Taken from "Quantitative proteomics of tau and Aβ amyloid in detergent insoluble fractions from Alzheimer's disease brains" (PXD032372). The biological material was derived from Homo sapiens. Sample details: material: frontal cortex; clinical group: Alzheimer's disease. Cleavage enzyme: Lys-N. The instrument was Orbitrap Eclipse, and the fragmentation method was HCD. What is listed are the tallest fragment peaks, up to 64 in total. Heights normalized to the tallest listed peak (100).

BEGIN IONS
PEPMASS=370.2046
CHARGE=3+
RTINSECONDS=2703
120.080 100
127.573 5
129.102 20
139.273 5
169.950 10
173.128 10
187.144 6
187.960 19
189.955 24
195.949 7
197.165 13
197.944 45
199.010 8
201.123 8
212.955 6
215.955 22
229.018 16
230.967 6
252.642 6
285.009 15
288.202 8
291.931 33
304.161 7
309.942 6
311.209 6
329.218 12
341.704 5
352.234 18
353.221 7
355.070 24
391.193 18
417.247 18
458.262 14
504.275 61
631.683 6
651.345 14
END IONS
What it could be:
1) KSLEFSERL: very strong
Precursor error: -0.4 ppm | Cleavages seen: 5 of 8 | Source protein: cAMP-dependent protein kinase type II-beta regulatory subunit (PRKAR2B, P31323) | Species: Homo sapiens | Observed mass: 1107.592 Da | Residues whose order the peaks leave open: K1-L3, R8-L9
Fragment annotation:
* 120.080 = imm F
* 504.275 = y4
* 417.247 = y3
* 651.345 = y5
* 458.262 = b4
* 329.218 = b3
* 288.202 = y2
* 311.209 = b3-H2O
* 252.642 = y4(2+)